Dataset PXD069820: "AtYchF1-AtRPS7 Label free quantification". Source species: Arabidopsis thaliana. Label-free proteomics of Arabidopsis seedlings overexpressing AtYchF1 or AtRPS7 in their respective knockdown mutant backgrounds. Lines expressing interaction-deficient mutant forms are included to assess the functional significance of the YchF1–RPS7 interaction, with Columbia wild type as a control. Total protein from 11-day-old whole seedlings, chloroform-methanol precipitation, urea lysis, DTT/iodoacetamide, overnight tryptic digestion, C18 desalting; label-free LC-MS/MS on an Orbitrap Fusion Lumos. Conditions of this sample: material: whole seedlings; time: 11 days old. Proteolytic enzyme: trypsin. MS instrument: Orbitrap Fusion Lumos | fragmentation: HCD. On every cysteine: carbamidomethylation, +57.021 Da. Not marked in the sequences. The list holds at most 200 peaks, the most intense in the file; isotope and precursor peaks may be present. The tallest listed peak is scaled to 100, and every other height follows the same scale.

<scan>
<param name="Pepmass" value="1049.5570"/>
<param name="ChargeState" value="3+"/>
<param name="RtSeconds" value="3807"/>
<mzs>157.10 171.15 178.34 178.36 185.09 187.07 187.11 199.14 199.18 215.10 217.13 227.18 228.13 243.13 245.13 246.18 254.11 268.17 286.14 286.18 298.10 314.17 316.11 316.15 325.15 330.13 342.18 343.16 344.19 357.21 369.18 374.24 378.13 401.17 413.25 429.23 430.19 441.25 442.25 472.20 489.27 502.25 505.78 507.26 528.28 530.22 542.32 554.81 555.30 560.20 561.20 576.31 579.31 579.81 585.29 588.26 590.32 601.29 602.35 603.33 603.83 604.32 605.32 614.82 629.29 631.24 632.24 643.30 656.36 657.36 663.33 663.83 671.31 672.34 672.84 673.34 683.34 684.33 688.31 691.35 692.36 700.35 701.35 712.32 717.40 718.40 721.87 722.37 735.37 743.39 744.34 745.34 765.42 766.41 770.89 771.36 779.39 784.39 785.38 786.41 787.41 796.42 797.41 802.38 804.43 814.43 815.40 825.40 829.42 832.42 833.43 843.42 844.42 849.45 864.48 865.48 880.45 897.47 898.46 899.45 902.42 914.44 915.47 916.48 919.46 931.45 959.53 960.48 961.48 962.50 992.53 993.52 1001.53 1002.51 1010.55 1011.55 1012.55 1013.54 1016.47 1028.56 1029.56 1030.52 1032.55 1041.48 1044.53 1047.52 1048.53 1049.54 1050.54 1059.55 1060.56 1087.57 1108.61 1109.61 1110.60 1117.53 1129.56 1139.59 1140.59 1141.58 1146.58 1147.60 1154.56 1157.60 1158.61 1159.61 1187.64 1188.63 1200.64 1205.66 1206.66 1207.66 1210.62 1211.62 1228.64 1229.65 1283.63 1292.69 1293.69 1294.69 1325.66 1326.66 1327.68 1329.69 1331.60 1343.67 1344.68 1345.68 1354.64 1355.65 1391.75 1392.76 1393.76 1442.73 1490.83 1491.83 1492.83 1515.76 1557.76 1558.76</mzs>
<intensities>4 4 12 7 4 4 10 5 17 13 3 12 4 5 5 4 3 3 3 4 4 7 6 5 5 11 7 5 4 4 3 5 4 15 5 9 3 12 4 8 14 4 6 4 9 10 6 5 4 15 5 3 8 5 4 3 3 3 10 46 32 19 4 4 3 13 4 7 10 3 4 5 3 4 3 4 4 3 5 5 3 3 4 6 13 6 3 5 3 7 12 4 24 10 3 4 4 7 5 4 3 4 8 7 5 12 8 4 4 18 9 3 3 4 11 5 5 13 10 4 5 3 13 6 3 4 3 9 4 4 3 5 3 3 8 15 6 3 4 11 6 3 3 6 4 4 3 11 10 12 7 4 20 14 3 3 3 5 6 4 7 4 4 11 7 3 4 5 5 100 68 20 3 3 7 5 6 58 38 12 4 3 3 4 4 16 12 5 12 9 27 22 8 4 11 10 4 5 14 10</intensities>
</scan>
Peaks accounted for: 246.18 y(2) +VK, 374.24 y(3) +Q, 489.27 y(4) +D, 602.35 y(5) +I, 765.42 y(6) +Y, 864.48 y(7) +V, 1011.55 y(8) +F, 1108.61 y(9) +P, 554.81 y(9)(2+), 1205.66 y(10) +P, 603.33 y(10)(2+), 1292.69 y(11) +S, 1391.75 y(12) +V, 1490.83 y(13) +V, 227.18 b(2) +LI, 429.23 b(4) +SD, 542.32 b(5) +L, 656.36 b(6) +N, 743.39 b(7) +S, 814.43 b(8) +A, 915.47 b(9) +T, 1028.56 b(10) +L, 1157.60 b(11) +E, 1228.64 b(12) +A, 1343.67 b(13) +D, 1442.73 b(14) +V, 1557.76 b(15) +D, 357.21 y(3)-17, 993.52 y(8)-18, 1187.64 y(10)-18, 1188.63 y(10)-17, 796.42 b(8)-18, 797.41 b(8)-17, 897.47 b(9)-18, 1010.55 b(10)-18, 1139.59 b(11)-18, 1140.59 b(11)-17, 1210.62 b(12)-18, 1211.62 b(12)-17, 1325.66 b(13)-18, 199.18 a(2), 157.10 internal SP-28, 171.15 internal VV-28, 185.09 internal SP, 187.07 internal AD, 187.11 internal VS, 199.14 internal VV, 215.10 internal DV, 217.13 internal PF-28, 228.13 internal LN, 243.13 internal LE, 245.13 internal PF, 268.17 internal ATL-18, 286.14 internal ADV, 286.18 internal ATL, 298.10 internal EAD-18, 314.17 internal LEA, 316.11 internal EAD, 316.15 internal ISD, 330.13 internal DVD, 342.18 internal PPF, 343.16 internal DLN, 401.17 internal ADVD, 430.19 internal SDLN, 441.25 internal PPFV, 507.26 internal PFVY, 717.40 internal PPFVYI, 735.37 internal PFVYID, 442.25 internal PPFV isotope, 555.30 y(9)(2+) isotope, 603.83 y(10)(2+) isotope, 657.36 b(6) isotope, 718.40 internal PPFVYI isotope, 865.48 y(7) isotope, 916.48 b(9) isotope, 1012.55 y(8) isotope, 1029.56 b(10) isotope, 1109.61 y(9) isotope, 1110.60 y(9) 2nd isotope, 1158.61 b(11) isotope, 1159.61 b(11) 2nd isotope, 1206.66 y(10) isotope, 1207.66 y(10) 2nd isotope, 1229.65 b(12) isotope, 1293.69 y(11) isotope, 1294.69 y(11) 2nd isotope, 1344.68 b(13) isotope, 1345.68 b(13) 2nd isotope, 1392.76 y(12) isotope, 1393.76 y(12) 2nd isotope, 1491.83 y(13) isotope, 1492.83 y(13) 2nd isotope, 1558.76 b(15) isotope
Leading candidate: LISDLNSATLEADVDVVVSPPFVYIDQVK, 0.99
Mods: none; Elemental formula: C143H228N32O47; Calculated mass: 3145.6435 Da; Error: +1.8 ppm; Share of listed intensity explained: 64%; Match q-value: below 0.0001; Protein: Triosephosphate isomerase, chloroplastic (TIM, Q9SKP6); Organism: Arabidopsis thaliana; Measured neutral mass: 3145.649 Da